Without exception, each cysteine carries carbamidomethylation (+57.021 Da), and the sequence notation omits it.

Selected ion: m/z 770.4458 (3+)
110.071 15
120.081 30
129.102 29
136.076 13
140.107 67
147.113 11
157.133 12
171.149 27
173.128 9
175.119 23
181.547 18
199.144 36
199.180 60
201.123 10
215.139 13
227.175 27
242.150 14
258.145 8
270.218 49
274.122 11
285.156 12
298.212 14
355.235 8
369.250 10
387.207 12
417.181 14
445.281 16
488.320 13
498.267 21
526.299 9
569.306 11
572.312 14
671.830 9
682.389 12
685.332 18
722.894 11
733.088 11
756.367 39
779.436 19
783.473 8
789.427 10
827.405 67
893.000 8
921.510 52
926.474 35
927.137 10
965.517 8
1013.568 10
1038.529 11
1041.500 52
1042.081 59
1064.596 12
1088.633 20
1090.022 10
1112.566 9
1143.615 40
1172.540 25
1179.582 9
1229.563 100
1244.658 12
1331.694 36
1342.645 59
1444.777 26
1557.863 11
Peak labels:
m/z 175.119: y(1)
m/z 488.320: y(4)
m/z 789.427: y(6)
m/z 1143.615: y(9)
m/z 572.312: y(9)++
m/z 1244.658: y(10)
m/z 1331.694: y(11)
m/z 1444.777: y(12)
m/z 722.894: y(12)++
m/z 1557.863: y(13)
m/z 779.436: y(13)++
m/z 893.000: y(15)++
m/z 921.510: y(16)++
m/z 1013.568: y(17)++
m/z 1042.081: y(18)++
m/z 227.175: b(2)
m/z 199.180: a(2)
m/z 285.156: GNI internal
m/z 355.235: LGK(prop) internal
ID: LLGK(prop)GNIIISTPEKWDILSR
Confidence: 90%
Calculated monoisotopic mass: 2308.3155 Da; Share of listed intensity explained: 31%; Cleavages seen: 12 of 19; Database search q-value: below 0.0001; Protein match: U5 small nuclear ribonucleoprotein 200 kDa helicase (SNRNP200, O75643); Protein positions: 1418-1437

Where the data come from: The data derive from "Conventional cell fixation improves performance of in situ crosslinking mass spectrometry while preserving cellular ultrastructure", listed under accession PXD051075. The study covers Escherichia coli and Homo sapiens. Conditions of this sample: strain: A549; material: cells; treatment: no fixation; dose: 1 mM labeling reagent; time: 30 min labeling; medium: Ham's F-12K with 10% FBS. Protease: trypsin. Acquisition details: instrument Orbitrap Eclipse, fragmentation HCD.